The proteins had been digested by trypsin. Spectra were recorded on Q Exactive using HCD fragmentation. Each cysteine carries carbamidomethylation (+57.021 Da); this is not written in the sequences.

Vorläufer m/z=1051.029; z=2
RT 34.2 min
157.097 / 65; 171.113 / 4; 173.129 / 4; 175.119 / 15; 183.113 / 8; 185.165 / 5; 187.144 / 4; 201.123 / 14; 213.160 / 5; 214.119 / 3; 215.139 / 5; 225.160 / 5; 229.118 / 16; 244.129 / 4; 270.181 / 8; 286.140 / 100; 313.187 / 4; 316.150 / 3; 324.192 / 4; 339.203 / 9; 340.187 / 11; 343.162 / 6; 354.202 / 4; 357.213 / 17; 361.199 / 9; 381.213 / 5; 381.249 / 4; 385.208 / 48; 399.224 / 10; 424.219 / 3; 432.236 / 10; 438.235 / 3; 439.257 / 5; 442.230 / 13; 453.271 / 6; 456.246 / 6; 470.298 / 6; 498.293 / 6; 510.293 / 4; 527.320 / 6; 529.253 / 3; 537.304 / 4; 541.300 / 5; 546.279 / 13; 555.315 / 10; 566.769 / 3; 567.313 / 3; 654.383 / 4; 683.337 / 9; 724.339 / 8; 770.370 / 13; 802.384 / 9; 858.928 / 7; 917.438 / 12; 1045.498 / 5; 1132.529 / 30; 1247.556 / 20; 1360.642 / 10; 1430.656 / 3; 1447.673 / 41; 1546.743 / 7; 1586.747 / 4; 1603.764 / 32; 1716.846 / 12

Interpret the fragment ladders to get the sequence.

The 2+ precursor ion, m/z 1051.029, has neutral mass 2100.043 Da.

y ladder from the C-terminus, baseline water + proton = 19.018:
y1 175.119: +156.101 = R
y2 361.199: +186.080 = W
y3 432.236: +71.037 = A
y4 546.279: +114.043 = N
y5 683.337: +137.058 = H
y6 770.370: +87.033 = S
y7 917.438: +147.068 = F
y8 1045.498: +128.060 = Q
y9 1132.529: +87.031 = S
y10 1247.556: +115.027 = D
y11 1360.642: +113.086 = L/I
y12 1447.673: +87.031 = S
y13 1546.743: +99.070 = V
y14 1603.764: +57.021 = G
y15 1716.846: +113.082 = L/I
Going from the last y ion to the whole peptide (MH+): 384.20 = residues left unassigned

b series from the N-terminal end, starting value H+ (1.007):
b(n) 157.097: +156.090 = maybe R, or G + V; order not shown
b(n) 286.140: +129.043 = E
b(n) 385.208: +99.068 = V
b(n) 498.293: +113.085 = L/I
b(n) 555.315: +57.022 = G
b(n) 654.383: +99.068 = V

Reading, N- to C-terminus: {156.090}EVLGVSLDSQFSHNAWR (unresolved stretches are given as masses). Read L as L or I.

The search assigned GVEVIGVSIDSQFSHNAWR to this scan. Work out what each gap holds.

156.090 = GV (calculated 156.090)
Calculated mass 2100.039 Da; observed 2100.043 Da.

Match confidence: very high
Interpreted peaks: 157.10: b2, 171.11: internal IG, 173.13: internal SI-28, 175.12: y1, 183.11: internal SI-18, 185.17: internal VI-28, 201.12: internal SI, 213.16: internal VI, 229.12: internal VE, 244.13: internal GVS, 270.18: internal VIG, 286.14: b3, 316.15: internal SID, 357.21: a4, 361.20: y2, 385.21: b4, 399.22: internal EVIG, 432.24: y3, 470.30: a5, 498.29: b5, 527.32: a6, 529.25: y4-17, 537.30: b6-18, 546.28: y4, 555.32: b6, 566.77: y9(2+), 654.38: b7, 683.34: y5, 724.34: y12(2+), 770.37: y6, 802.38: y14(2+), 858.93: y15(2+), 917.44: y7, 1045.50: y8, 1132.53: y9, 1247.56: y10, 1360.64: y11, 1430.66: y12-17, 1447.67: y12, 1546.74: y13, 1586.75: y14-17, 1603.76: y14, 1716.85: y15